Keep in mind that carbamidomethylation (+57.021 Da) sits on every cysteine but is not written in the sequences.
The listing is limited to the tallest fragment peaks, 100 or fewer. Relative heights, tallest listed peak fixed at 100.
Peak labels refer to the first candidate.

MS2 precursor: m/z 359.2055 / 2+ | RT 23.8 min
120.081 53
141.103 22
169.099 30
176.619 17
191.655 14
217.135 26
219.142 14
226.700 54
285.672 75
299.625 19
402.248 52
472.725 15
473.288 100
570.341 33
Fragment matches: 120.081 imm(F) | 141.103 internal-PA-28 | 169.099 internal-PA | 217.135 a2 | 285.672 y6^2 | 402.248 y4 | 473.288 y5 | 570.341 y6
Peptide matches:
#1 FPAVAGR (confidence 98%)
PTMs: none
Formula: C33H52N10O8
Calculated monoisotopic mass: 716.3970 Da
Mass error: -0.7 ppm
Precursor neutral mass: 716.396 Da
Order not shown by the fragments: V4-R7

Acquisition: This sample is of Homo sapiens origin. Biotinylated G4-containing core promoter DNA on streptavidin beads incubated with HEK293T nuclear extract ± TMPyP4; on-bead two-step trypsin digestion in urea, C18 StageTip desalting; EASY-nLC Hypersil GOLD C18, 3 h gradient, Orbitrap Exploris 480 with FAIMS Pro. Experimental condition: strain: HEK293T; material: nuclear extract; extract: pull-down with biotinylated G4-containing core promoter DNA; treatment: TMPyP4; dose: 20 µM. Proteins were proteolysed with trypsin. Spectra were recorded on Orbitrap Exploris 480 using HCD fragmentation.